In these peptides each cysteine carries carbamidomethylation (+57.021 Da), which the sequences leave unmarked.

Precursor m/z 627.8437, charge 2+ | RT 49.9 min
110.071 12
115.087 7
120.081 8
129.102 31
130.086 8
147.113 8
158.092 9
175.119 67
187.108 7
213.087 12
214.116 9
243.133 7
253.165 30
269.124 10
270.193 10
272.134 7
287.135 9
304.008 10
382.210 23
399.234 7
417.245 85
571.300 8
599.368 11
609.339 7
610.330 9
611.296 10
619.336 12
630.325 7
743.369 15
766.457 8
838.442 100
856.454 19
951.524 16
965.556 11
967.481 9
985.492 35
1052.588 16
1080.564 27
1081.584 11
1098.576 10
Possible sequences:
* LRELNPDLER (confidence 99%)
Calculated mass: 1253.6728 Da | Precursor error: +0.0 ppm | Cleavages seen: 7 of 9 | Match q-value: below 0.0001
Interpreted peaks: {"y1": 175.119, "y3": 417.245, "y6": 743.369, "y7": 856.454, "y8": 985.492, "y9^2": 571.300, "b2": 270.193, "b3": 399.234, "b7": 838.442, "b8": 951.524, "b9": 1080.564, "y1-17": 158.092, "y2-17": 287.135, "y8-18": 967.481, "b2-17": 253.165, "b3-17": 382.210, "b5-17": 609.339, "p-17^2": 619.336, "int. PD": 213.087, "int. EL": 243.133}

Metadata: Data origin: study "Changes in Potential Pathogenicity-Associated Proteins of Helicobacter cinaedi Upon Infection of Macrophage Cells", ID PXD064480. Taxon: Helicobacter cinaedi CCUG 18818 = ATCC BAA-847. Bacterial cells lysed in SDS/urea, reduced with DTT, alkylated with iodoacetamide, trypsin digested, StageTip desalted; nanoLC on 50 cm C18 column, Q Exactive HF-X DDA top-15 HCD; Mascot and X! Tandem search. The proteins underwent trypsin digestion.